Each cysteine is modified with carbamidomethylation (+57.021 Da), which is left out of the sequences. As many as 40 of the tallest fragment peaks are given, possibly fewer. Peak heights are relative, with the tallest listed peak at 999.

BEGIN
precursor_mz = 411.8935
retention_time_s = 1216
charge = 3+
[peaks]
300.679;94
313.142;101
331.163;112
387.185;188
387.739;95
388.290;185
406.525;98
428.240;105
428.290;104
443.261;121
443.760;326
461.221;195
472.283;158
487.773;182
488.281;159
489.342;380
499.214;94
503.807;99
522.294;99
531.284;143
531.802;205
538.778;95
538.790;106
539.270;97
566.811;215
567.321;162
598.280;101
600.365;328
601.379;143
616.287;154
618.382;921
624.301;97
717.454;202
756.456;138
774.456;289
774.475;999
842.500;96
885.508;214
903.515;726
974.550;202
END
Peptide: TASAEGVETLKK, firm, 99%
Chemical formula: C52H92N14O20; Theoretical neutral mass: 1232.6612 Da; Error: -2.1 ppm; Bond coverage: 8 of 11; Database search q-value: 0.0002; Measured neutral mass: 1232.659 Da; Order not shown by the fragments: A2-S3, L10-K12
Peak assignments: b4 (331.163); internal GVET (387.185); y7++ (387.739); y3 (388.290); y8-H2O++ (443.261); y9++ (487.773); y4 (489.342); b6-H2O (499.214); y10-H2O++ (522.294); y11++ (566.811); b7-H2O (598.280); y5-H2O (600.365); b7 (616.287); y5 (618.382); y6 (717.454); y7-H2O (756.456); y7 (774.475); y8-H2O (885.508); y8 (903.515); y9 (974.550)

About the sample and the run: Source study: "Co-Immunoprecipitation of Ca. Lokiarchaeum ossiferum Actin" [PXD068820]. Derived from Candidatus Lokiarchaeum ossiferum. Sample conditions: material: formaldehyde-crosslinked cell lysate; treatment: IgG beads (control); extract: immunoprecipitation, on-bead digest. The digesting enzyme was trypsin. The instrument was timsTOF HT.